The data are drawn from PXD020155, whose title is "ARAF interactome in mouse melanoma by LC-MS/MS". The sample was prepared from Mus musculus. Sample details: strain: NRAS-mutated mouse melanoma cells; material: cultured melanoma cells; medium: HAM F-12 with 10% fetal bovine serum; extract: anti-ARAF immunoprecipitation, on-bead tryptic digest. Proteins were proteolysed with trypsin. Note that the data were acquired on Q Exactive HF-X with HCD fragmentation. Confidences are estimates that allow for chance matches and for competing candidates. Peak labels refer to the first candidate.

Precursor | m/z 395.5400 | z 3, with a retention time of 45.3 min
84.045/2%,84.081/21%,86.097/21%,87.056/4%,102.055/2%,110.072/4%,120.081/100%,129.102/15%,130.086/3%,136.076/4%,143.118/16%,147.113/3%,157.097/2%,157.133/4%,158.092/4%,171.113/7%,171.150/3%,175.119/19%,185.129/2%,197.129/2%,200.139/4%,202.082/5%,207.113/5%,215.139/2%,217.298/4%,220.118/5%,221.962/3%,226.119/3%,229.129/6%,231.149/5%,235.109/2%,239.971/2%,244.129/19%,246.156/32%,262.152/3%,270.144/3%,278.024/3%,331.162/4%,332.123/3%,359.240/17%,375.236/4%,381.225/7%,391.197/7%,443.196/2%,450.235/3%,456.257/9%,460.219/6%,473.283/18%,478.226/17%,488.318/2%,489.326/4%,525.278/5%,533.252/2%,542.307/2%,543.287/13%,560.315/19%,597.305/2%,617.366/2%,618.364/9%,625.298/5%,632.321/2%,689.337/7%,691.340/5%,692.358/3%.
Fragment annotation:
175.12  y1 +R
246.16  y2 +A
359.24  y3 +I
473.28  y4 +N
560.32  y5 +S
244.13  b2 +KD
331.16  b3 +S
478.23  b4 +F
625.30  b5 +F
158.09  y1-NH3
229.13  y2-NH3
456.26  y4-NH3
542.31  y5-H2O
543.29  y5-NH3
226.12  b2-H2O
460.22  b4-H2O
450.24  a4
597.31  a5
157.13  IA-CO internal
185.13  IA internal
202.08  SN internal
207.11  SF-CO internal
235.11  SF internal
84.08  imm(K-NH3)
86.10  imm(L/I)
87.06  imm(N)
120.08  imm(F)
First choice: KDSFFSNIAR [0.99]
PTMs: none; Formula: C53H81N15O16; Calculated monoisotopic mass: 1183.5986 Da; Matched intensity: 69%; Organism: Mus musculus